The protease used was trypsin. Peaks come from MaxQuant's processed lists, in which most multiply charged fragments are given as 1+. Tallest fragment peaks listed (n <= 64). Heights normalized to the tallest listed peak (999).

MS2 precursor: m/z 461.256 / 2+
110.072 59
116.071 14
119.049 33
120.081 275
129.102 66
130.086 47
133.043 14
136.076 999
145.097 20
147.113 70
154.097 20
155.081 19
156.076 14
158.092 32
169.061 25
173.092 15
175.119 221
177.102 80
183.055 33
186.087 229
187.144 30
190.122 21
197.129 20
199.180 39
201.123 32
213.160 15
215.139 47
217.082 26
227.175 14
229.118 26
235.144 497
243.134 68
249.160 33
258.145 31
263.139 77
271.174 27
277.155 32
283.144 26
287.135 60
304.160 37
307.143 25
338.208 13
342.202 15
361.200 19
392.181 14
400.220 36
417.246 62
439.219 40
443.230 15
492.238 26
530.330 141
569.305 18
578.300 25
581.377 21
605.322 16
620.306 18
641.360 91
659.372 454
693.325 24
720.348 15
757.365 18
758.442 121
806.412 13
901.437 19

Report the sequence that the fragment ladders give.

Precursor m/z = 461.256, charge = 2+, neutral mass = 920.497 Da.

y ions, from the C-terminus, starting at water plus a proton (19.018):
y1 175.119: +156.101 = R
y2 304.160: +129.041 = E
y3 417.246: +113.086 = L/I
y4 530.330: +113.084 = L/I
y5 659.372: +129.042 = E
y6 758.442: +99.070 = V
Taking the last y ion from MH+ leaves 163.06 = Y

From a start of one proton (1.007), the b ions read from the N-terminal end:
b2 263.139: +262.132 = a gap that may be V + Y (this step gives no order)
b3 392.181: +129.042 = E

Record: peptide YVELLER, matched; mass 920.497 Da, calculated. The steps do not tell L from I, so the letters chosen there are not shown by the ladders.

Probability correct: 0.99
Assigned peaks:
| m/z | ion |
|---|---|
| 136.076 | Imm-Y |
| 158.092 | y1-NH3 |
| 175.119 | y1 |
| 199.180 | int LL-CO |
| 201.123 | int VE-CO |
| 215.139 | int EL-CO |
| 227.175 | int LL |
| 229.118 | int VE |
| 235.144 | a2 |
| 243.134 | int EL |
| 263.139 | b2 |
| 287.135 | y2-NH3 |
| 304.160 | y2 |
| 342.202 | int VEL |
| 392.181 | b3 |
| 400.220 | y3-NH3 |
| 417.246 | y3 |
| 530.330 | y4 |
| 641.360 | y5-H2O |
| 659.372 | y5 |
| 758.442 | y6 |